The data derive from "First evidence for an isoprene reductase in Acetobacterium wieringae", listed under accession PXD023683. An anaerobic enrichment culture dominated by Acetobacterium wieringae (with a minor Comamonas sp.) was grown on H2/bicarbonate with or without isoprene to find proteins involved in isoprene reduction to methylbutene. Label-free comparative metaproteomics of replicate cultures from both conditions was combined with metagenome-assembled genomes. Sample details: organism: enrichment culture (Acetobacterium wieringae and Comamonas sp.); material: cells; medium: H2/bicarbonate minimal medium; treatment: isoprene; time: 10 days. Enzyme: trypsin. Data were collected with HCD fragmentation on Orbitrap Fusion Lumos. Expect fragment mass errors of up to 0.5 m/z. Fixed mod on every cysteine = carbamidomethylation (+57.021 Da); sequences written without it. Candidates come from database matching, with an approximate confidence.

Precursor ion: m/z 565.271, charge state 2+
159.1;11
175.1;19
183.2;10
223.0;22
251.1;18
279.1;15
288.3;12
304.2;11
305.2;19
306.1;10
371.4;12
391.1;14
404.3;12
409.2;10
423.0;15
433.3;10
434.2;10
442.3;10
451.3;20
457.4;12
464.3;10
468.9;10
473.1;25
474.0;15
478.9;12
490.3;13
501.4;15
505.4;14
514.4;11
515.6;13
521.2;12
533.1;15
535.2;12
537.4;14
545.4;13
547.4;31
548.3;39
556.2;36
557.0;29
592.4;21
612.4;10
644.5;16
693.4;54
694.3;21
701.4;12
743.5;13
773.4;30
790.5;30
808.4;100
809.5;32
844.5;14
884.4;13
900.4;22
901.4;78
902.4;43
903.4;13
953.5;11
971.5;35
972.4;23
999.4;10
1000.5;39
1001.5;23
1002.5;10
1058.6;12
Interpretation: ASYDTSTVSAK
Confidence in the match: confident
Molecular formula: C47H76N12O20
Calculated mass: 1128.5299 Da
Explained intensity: 34%
Bond coverage: 8 of 10
Neutral mass: 1128.527 Da
Order not shown by the fragments: S9-K11
Peak labels: y3 (305.2), y4 (404.3), y5 (505.4), y6 (592.4), y7 (693.4), y8 (808.4), y9 (971.5), y10 (1058.6), b2 (159.1), y9-18 (953.5), b3-18 (304.2), a4 (409.2), a9 (884.4), precursor-18^2 (556.2), y7 iso1 (694.3), y8 iso1 (809.5), y9 iso1 (972.4)